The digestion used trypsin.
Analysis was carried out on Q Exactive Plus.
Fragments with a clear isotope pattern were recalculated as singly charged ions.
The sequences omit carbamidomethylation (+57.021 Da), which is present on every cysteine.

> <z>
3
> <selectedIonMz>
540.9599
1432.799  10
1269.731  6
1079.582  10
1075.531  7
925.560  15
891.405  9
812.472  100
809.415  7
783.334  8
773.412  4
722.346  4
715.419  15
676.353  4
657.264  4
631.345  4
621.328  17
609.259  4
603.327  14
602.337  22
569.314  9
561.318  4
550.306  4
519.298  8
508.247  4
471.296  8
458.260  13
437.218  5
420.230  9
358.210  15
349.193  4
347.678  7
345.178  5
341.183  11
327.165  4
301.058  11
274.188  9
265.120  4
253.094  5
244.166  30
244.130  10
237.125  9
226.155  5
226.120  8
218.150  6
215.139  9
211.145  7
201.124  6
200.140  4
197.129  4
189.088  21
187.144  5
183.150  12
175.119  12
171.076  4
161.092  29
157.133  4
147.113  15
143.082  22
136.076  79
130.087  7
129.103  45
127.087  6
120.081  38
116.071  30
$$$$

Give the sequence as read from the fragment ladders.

The 3+ precursor at m/z 540.9599 corresponds to a neutral mass of 1619.858 Da.

We read the y series from the C-terminus, starting from water plus a proton (19.018):
y1 147.113: +128.095 = K
y2 244.166: +97.053 = P
y3 358.210: +114.044 = N
y4 471.296: +113.086 = L/I
y5 602.337: +131.041 = M
y6 715.419: +113.082 = L/I
y7 812.472: +97.053 = P
y8 925.560: +113.088 = L/I
y? 1269.731: +344.171 = a stretch that the mass alone does not identify
y? 1432.799: +163.068 = Y
Mass difference, last y ion to MH+: 188.07 = a gap that fits G + M, or S + T (order open)

Series: b; read from: N-terminus; start: a proton (1.007):
b2 189.088: +188.081 = a gap that fits G + M, or S + T (order open)
b? 809.415: +620.327 = a stretch that the mass alone does not identify

These singly charged ions give only part of the sequence: <188.081>Y<344.171>LPLMLNPK. Each L may be isoleucine.

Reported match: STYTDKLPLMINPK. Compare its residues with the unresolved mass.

188.081 = ST (calculated 188.080)
344.171 = TDK (calculated 344.170)
The peptide's calculated mass is 1619.859 Da.

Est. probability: 99%
Fragment annotation:
147.113 → y1 +K
244.166 → y2 +P
358.210 → y3 +N
471.296 → y4 +I
602.337 → y5 +M
715.419 → y6 +L
812.472 → y7 +P
925.560 → y8 +L
1269.731 → y11 +TDK
1432.799 → y12 +Y
189.088 → b2 +ST
809.415 → b7
129.103 → y1-H2O
130.087 → y1-NH3
226.155 → y2-H2O
341.183 → y3-NH3
171.076 → b2-H2O
161.092 → a2
183.150 → internal LP-CO
211.145 → internal LP
237.125 → internal TY-CO
244.130 → internal DK
265.120 → internal TY
345.178 → internal TDK
458.260 → internal TDKL
508.247 → internal YTDK
569.314 → internal PLMIN
136.076 → imm Y